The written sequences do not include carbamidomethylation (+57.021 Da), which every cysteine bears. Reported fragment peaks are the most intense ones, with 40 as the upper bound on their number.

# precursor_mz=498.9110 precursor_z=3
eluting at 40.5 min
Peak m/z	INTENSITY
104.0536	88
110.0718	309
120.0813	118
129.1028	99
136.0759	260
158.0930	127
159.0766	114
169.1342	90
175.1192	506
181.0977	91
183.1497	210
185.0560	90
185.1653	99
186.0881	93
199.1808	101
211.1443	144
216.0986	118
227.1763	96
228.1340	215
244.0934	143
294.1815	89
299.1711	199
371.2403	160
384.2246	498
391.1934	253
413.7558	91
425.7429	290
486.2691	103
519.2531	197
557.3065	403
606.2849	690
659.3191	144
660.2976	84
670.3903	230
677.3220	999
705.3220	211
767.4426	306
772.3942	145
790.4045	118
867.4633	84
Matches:
* INAYNELASQSER - 99%
Chemical formula: C62H99N19O24; Precursor mass error: +0.1 ppm; Bonds covered: 8 of 12; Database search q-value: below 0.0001; From protein: Energy-dependent translational throttle protein EttA (ettA, A1B3K6); Taxon: Paracoccus denitrificans; Precursor neutral mass: 1493.711 Da; Order not shown by the fragments: I1-N2, Y4-E6, S11-E12
Explained peaks: 175.1192 y1; 391.1934 y3; 519.2531 y4; 606.2849 y5; 677.3220 y6; 790.4045 y7; 228.1340 b2; 299.1711 b3; 705.3220 b6; 158.0930 y1-NH3; 660.2976 y6-NH3; 772.3942 y7-H2O; 159.0766 int AS; 186.0881 int NA; 216.0986 int SQ; 244.0934 int NE; 136.0759 immonium Y

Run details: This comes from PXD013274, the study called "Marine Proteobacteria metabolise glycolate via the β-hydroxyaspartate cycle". Sample from Paracoccus denitrificans PD1222. Protease for the digest: trypsin. Instrument = Q Exactive.